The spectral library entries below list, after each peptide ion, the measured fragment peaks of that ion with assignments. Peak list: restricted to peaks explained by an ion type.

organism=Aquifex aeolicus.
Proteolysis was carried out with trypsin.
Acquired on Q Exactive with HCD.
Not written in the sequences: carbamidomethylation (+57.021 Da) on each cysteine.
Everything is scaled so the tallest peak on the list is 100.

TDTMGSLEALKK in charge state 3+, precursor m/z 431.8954
189.09=53 a2
199.07=9 b2-H2O
217.08=64 b2
257.20=10 y2-H2O
275.21=25 y2
318.13=8 b3
388.29=10 y3
423.26=16 y8++
459.33=29 y4
488.78=18 y9++
570.36=9 y5-H2O
588.37=35 y5
596.82=8 y11++
701.45=14 y6
788.49=16 y7
845.51=100 y8
976.54=11 y9
Reliability: 0.99